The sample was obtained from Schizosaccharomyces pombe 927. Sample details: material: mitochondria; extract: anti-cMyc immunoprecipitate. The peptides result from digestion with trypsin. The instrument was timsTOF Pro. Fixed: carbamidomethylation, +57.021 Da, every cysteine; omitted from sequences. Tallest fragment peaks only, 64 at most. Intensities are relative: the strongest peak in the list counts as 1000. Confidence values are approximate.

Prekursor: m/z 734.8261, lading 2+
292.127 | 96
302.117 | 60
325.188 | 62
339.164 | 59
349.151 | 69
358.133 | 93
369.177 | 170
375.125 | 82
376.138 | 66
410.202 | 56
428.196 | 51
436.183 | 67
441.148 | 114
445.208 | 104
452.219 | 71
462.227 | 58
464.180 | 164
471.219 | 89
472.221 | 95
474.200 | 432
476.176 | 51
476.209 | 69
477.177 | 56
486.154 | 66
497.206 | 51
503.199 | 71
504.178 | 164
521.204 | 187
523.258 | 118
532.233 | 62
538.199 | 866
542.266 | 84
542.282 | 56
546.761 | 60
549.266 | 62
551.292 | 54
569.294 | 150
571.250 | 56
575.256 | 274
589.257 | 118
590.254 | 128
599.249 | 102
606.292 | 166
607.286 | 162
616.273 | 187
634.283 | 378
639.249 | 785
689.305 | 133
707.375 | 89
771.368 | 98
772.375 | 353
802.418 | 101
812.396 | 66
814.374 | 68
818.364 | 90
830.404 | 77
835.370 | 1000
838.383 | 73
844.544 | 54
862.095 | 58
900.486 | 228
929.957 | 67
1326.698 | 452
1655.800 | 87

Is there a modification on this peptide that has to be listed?
Yes (oxidation on M11 and oxidation on M12).

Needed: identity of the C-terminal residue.
Glutamine, written Q.

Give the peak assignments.
835.370 (y7+), 538.199 (y4+), 639.249 (y5+), 474.200 (y4-CH4SO+), 634.283 (b6+), 521.204 (b5+), 616.273 (b6-H2O+), 606.292 (a6+), 464.180 (b4+), 504.178 (b5-NH3+), 689.305 (int(PVTPM[+15.9949]M[+15.9949])), 441.148 (y3+), 771.368 (y7-CH4SO+), 542.266 (int(PVTPM[+15.9949])), 830.404 (b8+), 349.151 (int(QYG)), 436.183 (a4+), 812.396 (b8-H2O+)

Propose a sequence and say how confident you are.
GDQYGLPVTPM[+15.9949]M[+15.9949]Q (very strong)

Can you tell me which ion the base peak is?
Ion: y7+. m/z: 835.370. Corresponds to the last 7 residues (PVTPMMQ), charge 1+.

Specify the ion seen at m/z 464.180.
m/z 464.180, ion b4+, the first 4 residues (GDQY), charge 1+.

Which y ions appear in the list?
y3, y4, y5 and y7.